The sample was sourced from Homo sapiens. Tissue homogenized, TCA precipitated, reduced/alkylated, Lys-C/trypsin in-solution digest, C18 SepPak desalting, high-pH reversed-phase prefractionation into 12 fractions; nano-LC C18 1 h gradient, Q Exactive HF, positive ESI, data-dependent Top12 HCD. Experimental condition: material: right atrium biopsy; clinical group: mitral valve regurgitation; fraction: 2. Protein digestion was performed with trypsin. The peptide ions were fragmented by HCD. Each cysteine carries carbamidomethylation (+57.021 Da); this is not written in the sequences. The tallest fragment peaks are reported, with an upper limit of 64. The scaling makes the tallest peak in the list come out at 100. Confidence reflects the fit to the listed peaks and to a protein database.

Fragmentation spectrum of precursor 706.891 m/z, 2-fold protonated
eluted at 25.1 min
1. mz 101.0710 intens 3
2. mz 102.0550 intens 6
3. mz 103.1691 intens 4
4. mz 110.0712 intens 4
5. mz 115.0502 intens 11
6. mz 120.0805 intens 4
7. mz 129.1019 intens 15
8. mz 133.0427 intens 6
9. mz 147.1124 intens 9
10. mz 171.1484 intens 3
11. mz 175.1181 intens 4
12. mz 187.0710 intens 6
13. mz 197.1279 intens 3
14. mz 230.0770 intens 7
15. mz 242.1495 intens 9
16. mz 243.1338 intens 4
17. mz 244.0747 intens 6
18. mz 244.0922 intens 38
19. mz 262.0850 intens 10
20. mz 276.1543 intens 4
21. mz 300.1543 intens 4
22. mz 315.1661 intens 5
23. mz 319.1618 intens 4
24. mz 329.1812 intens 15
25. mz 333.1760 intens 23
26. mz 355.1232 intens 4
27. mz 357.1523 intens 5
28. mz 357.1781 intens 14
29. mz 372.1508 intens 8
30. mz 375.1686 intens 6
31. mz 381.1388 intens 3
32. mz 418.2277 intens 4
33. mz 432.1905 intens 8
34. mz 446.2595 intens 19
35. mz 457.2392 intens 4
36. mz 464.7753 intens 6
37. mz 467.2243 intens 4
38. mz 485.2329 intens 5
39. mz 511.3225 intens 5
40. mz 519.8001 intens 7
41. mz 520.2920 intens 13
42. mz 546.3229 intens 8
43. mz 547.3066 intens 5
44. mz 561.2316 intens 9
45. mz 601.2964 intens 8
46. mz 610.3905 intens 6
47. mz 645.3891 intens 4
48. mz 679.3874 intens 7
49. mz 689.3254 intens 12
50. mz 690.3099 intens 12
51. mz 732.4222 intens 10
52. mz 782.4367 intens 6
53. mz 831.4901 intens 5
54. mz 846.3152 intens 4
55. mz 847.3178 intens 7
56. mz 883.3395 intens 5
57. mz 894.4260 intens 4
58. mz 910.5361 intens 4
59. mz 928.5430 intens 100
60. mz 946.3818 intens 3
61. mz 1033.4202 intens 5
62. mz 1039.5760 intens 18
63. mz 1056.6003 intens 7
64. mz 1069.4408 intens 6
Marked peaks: 101.0710 = imm. Q | 102.0550 = imm. E | 115.0502 = b2 | 129.1019 = y1-18 | 147.1124 = y1 | 187.0710 = int. GE | 197.1279 = int. PV | 242.1495 = int. IQ | 243.1338 = int. EI | 244.0922 = b3 | 300.1543 = int. GEI | 319.1618 = y3 | 329.1812 = a4 | 357.1781 = b4 | 418.2277 = y4 | 457.2392 = a5 | 464.7753 = y9^2+ | 467.2243 = b5-18 | 485.2329 = b5 | 511.3225 = int. PVSVK | 519.8001 = y10-18^2+ | 520.2920 = y10-17^2+ | 546.3229 = y5 | 610.3905 = int. PVSVKV | 645.3891 = y6 | 732.4222 = y7 | 831.4901 = y8 | 910.5361 = y9-18 | 928.5430 = y9 | 1039.5760 = y10-17 | 1056.6003 = y10
Ranking: {"GGEIQPVSVKVGDK": "very strong, 99%"}
Matched intensity: 61% | Backbone bonds with an ion: 11 of 13 | Neutral mass: 1411.767 Da | Stretches of unproven order: G12-D13